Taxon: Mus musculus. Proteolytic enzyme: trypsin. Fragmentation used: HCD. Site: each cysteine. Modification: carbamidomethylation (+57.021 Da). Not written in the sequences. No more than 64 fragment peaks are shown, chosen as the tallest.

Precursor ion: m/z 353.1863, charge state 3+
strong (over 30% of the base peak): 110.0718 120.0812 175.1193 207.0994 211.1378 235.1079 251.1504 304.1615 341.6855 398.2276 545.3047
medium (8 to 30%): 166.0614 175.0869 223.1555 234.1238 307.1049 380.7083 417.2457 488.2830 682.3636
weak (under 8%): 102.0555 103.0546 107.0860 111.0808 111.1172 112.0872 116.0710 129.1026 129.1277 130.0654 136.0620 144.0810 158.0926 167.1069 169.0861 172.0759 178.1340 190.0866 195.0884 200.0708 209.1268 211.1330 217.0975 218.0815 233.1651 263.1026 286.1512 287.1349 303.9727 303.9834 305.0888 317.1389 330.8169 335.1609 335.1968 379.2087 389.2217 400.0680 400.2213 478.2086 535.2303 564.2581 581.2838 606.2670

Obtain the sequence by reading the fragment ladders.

Precursor at m/z 353.1863 and 3+, hence neutral mass 1056.537 Da.

y ions in order from the C-terminus, measured from water plus a proton (19.018):
y1 175.1193: +156.1015 = R
y2 304.1615: +129.0422 = E
y3 417.2457: +113.0842 = L/I
y4 488.2830: +71.0373 = A
y5 545.3047: +57.0217 = G
y6 682.3636: +137.0589 = H
Gap between the last y ion and the whole peptide (MH+): 375.18 = a gap of unknown composition

Partial sequence: <gap 375.18>HGALER. L stands for leucine or isoleucine, which have the same mass.

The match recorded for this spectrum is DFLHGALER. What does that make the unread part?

- DFL: calculated 375.179, observed 375.18
The peptide's calculated mass is 1056.535 Da.

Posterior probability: 0.99
Peak annotations: y1 = 175.12 | y2 = 304.16 | y3 = 417.25 | y3++ = 209.13 | y4 = 488.28 | y5 = 545.30 | y6 = 682.36 | y6++ = 341.69 | y7++ = 398.23 | b2 = 263.10 | y1-NH3 = 158.09 | y2-H2O = 286.15 | y2-NH3 = 287.13 | y3-NH3 = 400.22 | y7-H2O++ = 389.22 | a2 = 235.11 | int(HG) = 195.09 | int(LH-CO) = 223.16 | int(LH) = 251.15 | int(LHGA) = 379.21 | Imm-E = 102.06 | Imm-H = 110.07 | Imm-R-NH3 = 112.09 | Imm-F = 120.08